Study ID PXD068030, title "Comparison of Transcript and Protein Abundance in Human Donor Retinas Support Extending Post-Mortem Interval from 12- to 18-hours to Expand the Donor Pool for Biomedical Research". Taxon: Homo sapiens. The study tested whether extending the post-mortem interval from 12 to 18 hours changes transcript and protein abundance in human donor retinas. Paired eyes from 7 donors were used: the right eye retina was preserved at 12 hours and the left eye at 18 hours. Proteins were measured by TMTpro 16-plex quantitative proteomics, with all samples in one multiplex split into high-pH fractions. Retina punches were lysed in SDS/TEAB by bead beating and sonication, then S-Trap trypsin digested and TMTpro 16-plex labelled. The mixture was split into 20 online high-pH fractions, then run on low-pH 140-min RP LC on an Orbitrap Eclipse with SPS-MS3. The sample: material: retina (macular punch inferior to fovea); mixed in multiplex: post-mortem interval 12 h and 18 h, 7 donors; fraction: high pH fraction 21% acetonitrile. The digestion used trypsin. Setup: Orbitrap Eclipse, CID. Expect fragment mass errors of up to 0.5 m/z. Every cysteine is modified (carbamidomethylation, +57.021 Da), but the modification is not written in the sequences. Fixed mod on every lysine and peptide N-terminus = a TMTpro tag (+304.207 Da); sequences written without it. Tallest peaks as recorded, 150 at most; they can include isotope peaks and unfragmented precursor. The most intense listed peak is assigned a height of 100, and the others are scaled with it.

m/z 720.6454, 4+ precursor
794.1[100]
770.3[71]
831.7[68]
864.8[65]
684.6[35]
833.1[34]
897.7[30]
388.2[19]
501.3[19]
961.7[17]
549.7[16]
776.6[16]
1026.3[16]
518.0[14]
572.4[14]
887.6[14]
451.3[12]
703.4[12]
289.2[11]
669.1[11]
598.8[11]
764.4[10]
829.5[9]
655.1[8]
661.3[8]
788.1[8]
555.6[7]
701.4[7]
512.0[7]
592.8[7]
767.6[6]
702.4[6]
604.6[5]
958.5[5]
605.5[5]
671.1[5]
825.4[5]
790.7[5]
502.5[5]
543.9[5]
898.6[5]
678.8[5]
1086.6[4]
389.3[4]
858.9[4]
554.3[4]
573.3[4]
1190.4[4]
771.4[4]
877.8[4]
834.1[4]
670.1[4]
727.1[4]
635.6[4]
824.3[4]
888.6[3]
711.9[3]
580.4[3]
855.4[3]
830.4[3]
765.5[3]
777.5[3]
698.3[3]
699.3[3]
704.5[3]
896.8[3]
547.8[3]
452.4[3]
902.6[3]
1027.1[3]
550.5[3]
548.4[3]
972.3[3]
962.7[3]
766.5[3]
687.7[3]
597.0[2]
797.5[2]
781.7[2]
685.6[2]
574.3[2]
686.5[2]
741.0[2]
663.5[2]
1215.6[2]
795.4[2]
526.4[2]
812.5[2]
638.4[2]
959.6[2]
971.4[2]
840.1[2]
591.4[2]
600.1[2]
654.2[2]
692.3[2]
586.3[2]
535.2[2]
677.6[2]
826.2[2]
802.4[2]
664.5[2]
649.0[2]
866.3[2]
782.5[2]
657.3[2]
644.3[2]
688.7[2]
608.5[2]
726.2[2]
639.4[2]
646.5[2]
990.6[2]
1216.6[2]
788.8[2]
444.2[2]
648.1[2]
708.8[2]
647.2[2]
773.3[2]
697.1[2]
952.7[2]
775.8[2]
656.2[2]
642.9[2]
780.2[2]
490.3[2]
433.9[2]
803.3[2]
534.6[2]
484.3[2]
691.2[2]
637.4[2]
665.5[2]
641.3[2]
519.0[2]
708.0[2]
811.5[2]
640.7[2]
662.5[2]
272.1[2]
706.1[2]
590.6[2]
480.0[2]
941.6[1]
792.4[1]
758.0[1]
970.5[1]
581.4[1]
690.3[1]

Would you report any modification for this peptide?
Modifications to report: none.

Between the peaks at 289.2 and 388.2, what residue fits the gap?
Gap: 99.0 | Match: valine (V) | Residue mass: 99.1

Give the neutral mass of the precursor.
The value is 2878.552 Da, the product of (m/z − 1.00728) and 4.

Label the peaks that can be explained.
289.2 y2+ | 388.2 y3+ | 501.3 y4+ | 572.4 y5+ | 701.4 y6+ | 829.5 y7+ | 958.5 y8+ | 1086.6 y9+ | 1215.6 y10+ | 669.1 b6++ | 776.6 b8++ | 833.1 b9++ | 897.7 b10++ | 1026.3 b12++ | 961.7 b11++ or b3-H2O+ | 389.3 y3+ M+1 | 502.5 y4+ M+1 | 573.3 y5+ M+1 | 830.4 y7+ M+1 | 959.6 y8+ M+1 | 1216.6 y10+ M+1

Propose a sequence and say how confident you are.
EKIDLENTLEQEQEALVNR (99%)

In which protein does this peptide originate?
Coiled-coil domain-containing protein 6 (CCDC6, Q16204), residues 198 to 216.